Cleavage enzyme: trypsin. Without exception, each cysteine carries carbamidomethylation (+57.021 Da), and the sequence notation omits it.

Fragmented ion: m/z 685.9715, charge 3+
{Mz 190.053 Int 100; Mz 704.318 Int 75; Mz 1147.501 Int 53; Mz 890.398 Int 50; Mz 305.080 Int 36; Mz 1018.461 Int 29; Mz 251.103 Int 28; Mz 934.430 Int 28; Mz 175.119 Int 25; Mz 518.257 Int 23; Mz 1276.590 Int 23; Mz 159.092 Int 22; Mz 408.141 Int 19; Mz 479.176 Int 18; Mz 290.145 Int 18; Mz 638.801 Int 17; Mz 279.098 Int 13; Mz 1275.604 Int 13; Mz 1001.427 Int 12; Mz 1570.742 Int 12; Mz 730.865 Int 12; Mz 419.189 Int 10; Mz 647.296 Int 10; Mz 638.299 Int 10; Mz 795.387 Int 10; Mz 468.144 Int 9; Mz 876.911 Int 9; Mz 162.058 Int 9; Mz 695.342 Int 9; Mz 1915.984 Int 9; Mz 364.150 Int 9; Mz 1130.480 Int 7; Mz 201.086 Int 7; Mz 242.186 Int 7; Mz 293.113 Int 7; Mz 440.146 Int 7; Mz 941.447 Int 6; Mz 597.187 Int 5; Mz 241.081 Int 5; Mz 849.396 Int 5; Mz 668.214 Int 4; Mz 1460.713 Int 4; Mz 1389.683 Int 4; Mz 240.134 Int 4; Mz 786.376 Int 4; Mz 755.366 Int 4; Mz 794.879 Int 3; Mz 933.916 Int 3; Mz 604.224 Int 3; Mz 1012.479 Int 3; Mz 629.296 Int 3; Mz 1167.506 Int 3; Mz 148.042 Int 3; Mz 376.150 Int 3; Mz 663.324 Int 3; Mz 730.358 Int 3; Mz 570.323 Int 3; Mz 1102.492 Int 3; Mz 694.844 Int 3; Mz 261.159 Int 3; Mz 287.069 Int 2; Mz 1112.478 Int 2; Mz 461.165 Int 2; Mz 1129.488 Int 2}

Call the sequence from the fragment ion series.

The neutral mass of the precursor (m/z 685.9715, 3+) is 2054.893 Da.

With water plus a proton (19.018) as the starting point, the y ladder from the C-terminus reads:
y1 175.119: +156.101 = R
y2 290.145: +115.026 = D
y3 419.189: +129.044 = E
y4 518.257: +99.068 = V
y5 647.296: +129.039 = E
y6 704.318: +57.022 = G
y7 890.398: +186.080 = W
y8 1018.461: +128.063 = Q
y9 1147.501: +129.040 = E
y10 1275.604: +128.103 = K
Going from the last y ion to the whole peptide (MH+): 780.30 = a stretch that the mass alone does not identify

b series, read from the N-terminus, beginning at a proton (1.007):
b1 190.053: +189.046 = M(+15.99) with the terminal +42.01
b2 305.080: +115.027 = D
b3 468.144: +163.064 = Y
b4 597.187: +129.043 = E
b5 668.214: +71.027 = A

Given the precursor mass, the b ion at 668.214 and the y ion at 1275.604 break bonds that are 113.09 apart: L/I

The peptide that matches is [Acetyl]-M[Oxidation]DYEALKEQWGEVEDR, with a calculated mass of 2054.889 Da. The ladders do not distinguish L from I.

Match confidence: 99%
Interpreted peaks:
mz,ion
159.092,Imm-W
162.058,a1
175.119,y1
190.053,b1
201.086,internal EA
241.081,b2-CH4SO
242.186,internal LK
251.103,internal DY-CO
279.098,internal DY
287.069,b2-H2O
290.145,y2
293.113,internal YE
305.080,b2
364.150,internal YEA
408.141,internal DYE
419.189,y3
440.146,a3
468.144,b3
479.176,internal DYEA
518.257,y4
597.187,b4
604.224,b5-CH4SO
629.296,y5-H2O
638.299,y10^2
647.296,y5
668.214,b5
694.844,y11^2
704.318,y6
730.358,y12^2
786.376,y13-NH3^2
794.879,y13^2
890.398,y7
933.916,y15^2
1001.427,y8-NH3
1018.461,y8
1129.488,y9-H2O
1130.480,y9-NH3
1147.501,y9
1275.604,y10
1570.742,y13-H2O